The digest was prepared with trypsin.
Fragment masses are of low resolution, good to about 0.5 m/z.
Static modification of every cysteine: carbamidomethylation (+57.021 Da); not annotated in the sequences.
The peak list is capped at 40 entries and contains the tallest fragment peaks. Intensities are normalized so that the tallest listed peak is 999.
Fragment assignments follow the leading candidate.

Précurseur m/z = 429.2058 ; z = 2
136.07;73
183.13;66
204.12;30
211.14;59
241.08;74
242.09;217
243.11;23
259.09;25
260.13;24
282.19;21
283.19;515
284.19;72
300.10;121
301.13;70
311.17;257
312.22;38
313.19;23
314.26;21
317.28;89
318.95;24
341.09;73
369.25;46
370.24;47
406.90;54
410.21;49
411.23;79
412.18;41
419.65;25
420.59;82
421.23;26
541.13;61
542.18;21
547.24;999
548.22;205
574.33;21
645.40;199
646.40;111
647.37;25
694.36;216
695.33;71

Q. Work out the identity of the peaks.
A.
y2 +GK: 204.12
y3 +L: 317.28
y5 +DD: 547.24
y6 +F: 694.36
b2 +YF: 311.17
b4 +DD: 541.13
a2: 283.19
b4 iso1: 542.18
y5 iso1: 548.22
y6 iso1: 695.33

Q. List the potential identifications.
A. YFDDLGK - high, 90%

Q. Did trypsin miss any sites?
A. Count: 0.

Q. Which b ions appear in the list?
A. b2 and b4.

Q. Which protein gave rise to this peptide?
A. adenylate kinase (A0A8W8KNB0), residues 286 to 292 (shared; other genes: 2).

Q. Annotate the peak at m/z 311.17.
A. Assignment for m/z 311.17: b2, i.e. the first 2 residues (YF), charge 1+.